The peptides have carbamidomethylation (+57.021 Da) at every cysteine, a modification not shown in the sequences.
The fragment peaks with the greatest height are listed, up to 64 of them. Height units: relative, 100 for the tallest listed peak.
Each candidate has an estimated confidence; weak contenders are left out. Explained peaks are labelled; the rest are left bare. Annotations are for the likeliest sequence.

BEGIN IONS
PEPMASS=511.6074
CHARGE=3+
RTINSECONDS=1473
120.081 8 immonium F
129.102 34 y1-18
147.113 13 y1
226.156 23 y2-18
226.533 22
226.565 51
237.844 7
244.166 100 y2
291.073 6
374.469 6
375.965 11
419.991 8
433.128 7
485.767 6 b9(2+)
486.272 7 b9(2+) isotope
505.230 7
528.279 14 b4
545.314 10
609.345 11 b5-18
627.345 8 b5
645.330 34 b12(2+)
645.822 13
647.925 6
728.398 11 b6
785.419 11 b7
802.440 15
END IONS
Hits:
1. RLEEVTGKGFGDPK [almost certain, 99%]
Chemical formula: C67H109N19O22 | Calculated monoisotopic mass: 1531.7995 Da | Share of listed intensity explained: 63% | Backbone bonds with an ion: 7 of 13 | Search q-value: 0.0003 | Order not shown by the fragments: R1-E4, K8-G9, F10-D12

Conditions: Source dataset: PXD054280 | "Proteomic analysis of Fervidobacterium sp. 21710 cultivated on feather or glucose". The sample: organism: Fervidobacterium sp; strain: DSM 21710; genome: CP126500. Digestion was done with trypsin. The instrument used was Orbitrap Exploris 480.